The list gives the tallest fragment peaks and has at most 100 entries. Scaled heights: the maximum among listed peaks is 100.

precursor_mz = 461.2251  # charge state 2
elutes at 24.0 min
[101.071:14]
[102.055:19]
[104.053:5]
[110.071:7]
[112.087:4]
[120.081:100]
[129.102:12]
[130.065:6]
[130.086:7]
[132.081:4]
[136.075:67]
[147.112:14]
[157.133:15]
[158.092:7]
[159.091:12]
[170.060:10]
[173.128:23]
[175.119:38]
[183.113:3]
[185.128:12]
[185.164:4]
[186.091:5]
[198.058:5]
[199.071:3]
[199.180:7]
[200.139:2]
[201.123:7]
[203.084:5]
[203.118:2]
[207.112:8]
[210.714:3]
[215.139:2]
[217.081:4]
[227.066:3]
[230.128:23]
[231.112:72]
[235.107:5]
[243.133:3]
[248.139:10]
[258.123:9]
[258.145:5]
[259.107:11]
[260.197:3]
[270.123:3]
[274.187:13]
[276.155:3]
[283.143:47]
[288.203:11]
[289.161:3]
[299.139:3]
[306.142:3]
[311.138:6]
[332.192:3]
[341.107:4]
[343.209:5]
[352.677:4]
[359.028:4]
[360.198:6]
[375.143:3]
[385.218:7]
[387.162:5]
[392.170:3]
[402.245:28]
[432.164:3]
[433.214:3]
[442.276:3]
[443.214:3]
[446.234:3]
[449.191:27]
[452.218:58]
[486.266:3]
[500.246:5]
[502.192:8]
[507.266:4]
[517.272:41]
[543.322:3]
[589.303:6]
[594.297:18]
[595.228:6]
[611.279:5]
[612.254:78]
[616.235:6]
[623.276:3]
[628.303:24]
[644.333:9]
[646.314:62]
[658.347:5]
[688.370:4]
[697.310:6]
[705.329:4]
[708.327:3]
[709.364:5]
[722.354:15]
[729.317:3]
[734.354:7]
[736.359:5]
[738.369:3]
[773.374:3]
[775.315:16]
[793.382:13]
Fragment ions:
y1	175.119
y2	288.203
y3	402.245
y4	517.272
y5	646.314
y6	793.382
y1-NH3	158.092
y3-NH3	385.218
y4-NH3	500.246
y5-H2O	628.303
b2-H2O	258.123
b2-NH3	259.107
b3-H2O	387.162
b4-H2O	502.192
b5-H2O	616.235
b6-H2O	729.317
a1	101.071
a2	248.139
precursor-H2O^2+	452.218
imm. E	102.055
imm. R-NH3	112.087
imm. F	120.081
First choice: QFEDNLR
Certainty: very high, 99%
Formula: C39H60N12O14 | Monoisotopic mass: 920.4352 Da | Bond coverage: 6 of 6 | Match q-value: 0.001 | From protein: Nesprin-1-like (LOC116308019, A0A6P8J3K3) | Location: 12410-12416 | Precursor neutral mass: 920.436 Da | Order not fixed by the main ion series: none

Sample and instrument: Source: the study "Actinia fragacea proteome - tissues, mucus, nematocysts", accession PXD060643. The sample derives from Actinia fragacea. Digestion of the proteins employed trypsin. Note that the instrument was Q Exactive HF.